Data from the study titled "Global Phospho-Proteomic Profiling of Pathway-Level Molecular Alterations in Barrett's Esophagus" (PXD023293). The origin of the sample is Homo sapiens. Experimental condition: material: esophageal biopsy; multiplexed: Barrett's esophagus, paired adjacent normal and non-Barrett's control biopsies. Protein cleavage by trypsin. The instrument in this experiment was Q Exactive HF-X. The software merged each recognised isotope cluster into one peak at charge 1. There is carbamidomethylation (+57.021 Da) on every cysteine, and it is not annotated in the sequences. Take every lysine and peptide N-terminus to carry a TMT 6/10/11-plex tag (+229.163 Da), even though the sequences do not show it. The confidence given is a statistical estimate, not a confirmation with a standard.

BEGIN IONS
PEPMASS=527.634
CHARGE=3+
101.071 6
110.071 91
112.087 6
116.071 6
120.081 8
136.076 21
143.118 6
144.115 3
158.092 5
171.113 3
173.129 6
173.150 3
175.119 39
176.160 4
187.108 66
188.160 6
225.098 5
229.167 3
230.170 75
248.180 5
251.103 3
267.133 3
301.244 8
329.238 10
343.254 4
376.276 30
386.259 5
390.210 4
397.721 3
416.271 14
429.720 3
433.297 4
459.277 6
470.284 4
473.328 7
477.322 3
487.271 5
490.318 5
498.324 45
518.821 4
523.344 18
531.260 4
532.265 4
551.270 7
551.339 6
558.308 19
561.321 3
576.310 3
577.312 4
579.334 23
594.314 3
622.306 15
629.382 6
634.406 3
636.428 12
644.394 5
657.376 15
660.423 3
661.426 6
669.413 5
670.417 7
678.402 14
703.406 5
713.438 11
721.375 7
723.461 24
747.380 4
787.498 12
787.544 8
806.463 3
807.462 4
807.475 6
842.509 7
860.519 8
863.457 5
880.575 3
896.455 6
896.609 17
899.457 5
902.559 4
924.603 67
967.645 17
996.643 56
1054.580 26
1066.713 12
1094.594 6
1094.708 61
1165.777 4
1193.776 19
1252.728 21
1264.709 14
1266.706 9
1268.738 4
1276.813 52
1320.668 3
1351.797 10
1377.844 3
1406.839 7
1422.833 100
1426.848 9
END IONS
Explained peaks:
m/z 376.28: y(1)
m/z 523.34: y(2)
m/z 636.43: y(3)
m/z 723.46: y(4)
m/z 860.52: y(5)
m/z 551.27: b(3)
m/z 622.31: b(4)
m/z 721.38: b(5)
m/z 429.72: b(6)++
m/z 842.51: y(5)-H2O
m/z 487.27: b(3)-CH4SO
m/z 558.31: b(4)-CH4SO
m/z 657.38: b(5)-CH4SO
m/z 594.31: a(4)
m/z 110.07: immonium H
m/z 120.08: immonium F
m/z 230.17: intact tag
Possible peptides:
* SSM(ox)AVHSLFK: 99%
Elemental formula: C65[13C]8H119N15[15N]2O19S
Explained intensity: 26%
Bond coverage: 7 of 9
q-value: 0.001
Protein match: CD109 antigen (CD109, Q6YHK3)
Residues: 452-461
Protein's organism: Homo sapiens
Stretches of unproven order: S1-M3